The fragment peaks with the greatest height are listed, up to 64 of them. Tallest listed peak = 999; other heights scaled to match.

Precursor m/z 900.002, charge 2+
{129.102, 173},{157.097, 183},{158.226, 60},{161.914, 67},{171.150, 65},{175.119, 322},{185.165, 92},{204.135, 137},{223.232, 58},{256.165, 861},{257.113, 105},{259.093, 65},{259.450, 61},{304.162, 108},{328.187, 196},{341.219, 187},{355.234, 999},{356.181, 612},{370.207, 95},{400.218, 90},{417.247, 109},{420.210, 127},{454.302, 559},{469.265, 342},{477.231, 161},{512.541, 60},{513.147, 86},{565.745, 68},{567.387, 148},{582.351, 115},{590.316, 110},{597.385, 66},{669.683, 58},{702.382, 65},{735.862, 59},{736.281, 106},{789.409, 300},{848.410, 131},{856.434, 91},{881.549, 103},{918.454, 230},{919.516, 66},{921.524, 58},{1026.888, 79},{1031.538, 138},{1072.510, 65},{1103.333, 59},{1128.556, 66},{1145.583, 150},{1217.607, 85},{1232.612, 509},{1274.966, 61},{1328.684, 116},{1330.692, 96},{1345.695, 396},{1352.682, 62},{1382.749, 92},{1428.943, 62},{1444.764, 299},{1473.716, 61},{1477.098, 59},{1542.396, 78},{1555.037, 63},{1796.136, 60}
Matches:
1. [+43.0058]-LVVVISNIESGEVLER - confident
PTMs: carbamylation on the N-terminus | Molecular formula: C78H135N21O27 | Share of listed intensity explained: 57% | Bonds covered: 13 of 15 | Source protein: Mitotic spindle assembly checkpoint protein MAD2A (MAD2L1, Q13257)
Fragment ions: 175.119 [y1]; 304.162 [y2]; 417.247 [y3]; 702.382 [y6]; 789.409 [y7]; 918.454 [y8]; 1031.538 [y9]; 1145.583 [y10]; 1232.612 [y11]; 1345.695 [y12]; 1444.764 [y13]; 157.097 [b1]; 256.165 [b2]; 355.234 [b3]; 454.302 [b4]; 567.387 [b5]; 881.549 [b8]; 1382.749 [b13]; 400.218 [y3-17]; 1128.556 [y10-17]; 129.102 [a1]

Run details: The biological material was derived from Homo sapiens. Sample details: clinical group: histologically normal; time: adult; material: CD4+ T cells; extract: basic reversed-phase peptide fractionation; method: basic reversed-phase fractionation, LTQ Orbitrap Elite; fraction: 18. Proteins were proteolysed with trypsin. Fragmentation | HCD.